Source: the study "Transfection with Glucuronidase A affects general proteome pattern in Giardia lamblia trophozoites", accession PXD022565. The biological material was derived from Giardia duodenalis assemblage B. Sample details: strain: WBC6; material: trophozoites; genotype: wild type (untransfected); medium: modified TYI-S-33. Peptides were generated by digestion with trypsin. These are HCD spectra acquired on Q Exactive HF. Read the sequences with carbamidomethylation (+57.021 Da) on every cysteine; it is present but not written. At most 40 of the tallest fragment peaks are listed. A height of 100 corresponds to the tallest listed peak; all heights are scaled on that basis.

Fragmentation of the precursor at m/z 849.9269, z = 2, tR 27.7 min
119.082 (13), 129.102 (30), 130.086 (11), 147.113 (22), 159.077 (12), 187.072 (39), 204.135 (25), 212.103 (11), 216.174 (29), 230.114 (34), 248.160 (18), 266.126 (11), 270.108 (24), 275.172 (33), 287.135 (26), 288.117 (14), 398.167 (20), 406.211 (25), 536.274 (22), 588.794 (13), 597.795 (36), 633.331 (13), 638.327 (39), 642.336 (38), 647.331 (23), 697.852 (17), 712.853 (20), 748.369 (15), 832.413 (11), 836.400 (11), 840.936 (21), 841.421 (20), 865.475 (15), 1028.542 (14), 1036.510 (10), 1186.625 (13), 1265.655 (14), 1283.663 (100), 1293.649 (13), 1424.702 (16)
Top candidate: GETQPSAYFNKDITK
ID confidence: strong
Modifications: none; Chemical formula: C75H115N19O26; Calculated mass: 1697.8261 Da; Precursor mass error: +7.8 ppm; Intensity explained: 53%; Backbone bonds with an ion: 8 of 14; Order taken from the database: G1-E2, S6-A7, F9-I13
Peak annotations: y1 at 147.113, y2 at 248.160, y7 at 865.475, y8 at 1028.542, y10 at 1186.625, y11 at 1283.663, y11(2+) at 642.336, b2 at 187.072, b3 at 288.117, y1-H2O at 129.102, y1-NH3 at 130.086, y11-H2O at 1265.655, y11-H2O(2+) at 633.331, y12-NH3(2+) at 697.852, y13-NH3(2+) at 748.369, b3-H2O at 270.108, b4-H2O at 398.167, a2 at 159.077, TQ-H2O internal at 212.103, TQ internal at 230.114